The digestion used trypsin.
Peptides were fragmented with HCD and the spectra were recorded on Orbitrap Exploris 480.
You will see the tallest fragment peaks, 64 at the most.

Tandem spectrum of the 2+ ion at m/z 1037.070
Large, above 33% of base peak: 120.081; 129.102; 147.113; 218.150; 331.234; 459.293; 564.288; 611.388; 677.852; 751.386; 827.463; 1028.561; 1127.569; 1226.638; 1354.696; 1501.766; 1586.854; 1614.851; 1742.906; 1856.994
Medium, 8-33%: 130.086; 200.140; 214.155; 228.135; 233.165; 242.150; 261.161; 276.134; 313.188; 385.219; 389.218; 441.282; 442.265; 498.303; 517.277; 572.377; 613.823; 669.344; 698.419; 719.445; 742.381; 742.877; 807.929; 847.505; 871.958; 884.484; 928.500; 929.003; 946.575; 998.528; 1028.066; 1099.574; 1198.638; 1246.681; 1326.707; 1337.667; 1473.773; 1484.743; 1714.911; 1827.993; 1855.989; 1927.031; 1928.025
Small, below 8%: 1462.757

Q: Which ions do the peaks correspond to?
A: y_1 147.113, y_2 218.150, y_3 331.234, y_4 459.293, y_5 572.377, y_6 719.445, y_7 847.505, y_8 946.575, y_11 1246.681, y_13 1462.757, b_3 385.219, b_4 498.303, b_5 611.388, b_6 698.419, b_7 827.463, b_8 884.484, b_9 998.528, b_10 1127.569, b_10^2 564.288, b_11 1226.638, b_11^2 613.823, b_12 1354.696, b_12^2 677.852, b_13 1501.766, b_13^2 751.386, b_14 1614.851, b_14^2 807.929, b_15 1742.906, b_15^2 871.958, b_16 1855.989, b_16^2 928.500, b_17 1927.031, y_1-18 129.102, y_1-17 130.086, y_2-18 200.140, y_4-18 441.282, y_4-17 442.265, b_12-17 1337.667, b_12-17^2 669.344, b_13-17 1484.743, b_13-18^2 742.381, b_13-17^2 742.877, a_10 1099.574, a_11 1198.638, a_12 1326.707, a_13 1473.773, a_14 1586.854, a_15 1714.911, a_16 1827.993, parent-18^2 1028.066, parent-17^2 1028.561, int IQ-28 214.155, int VQ 228.135, int FI-28 233.165, int IQ 242.150, int FI 261.161, int QF 276.134, int QLA 313.188, int QFI 389.218, int QFIQ 517.277, Imm-F 120.081, b_16^2+i 929.003, b_16+i 1856.994, b_17+i 1928.025

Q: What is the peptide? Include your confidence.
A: RVEILSEGNEVQFIQLAK
Probability correct: 0.99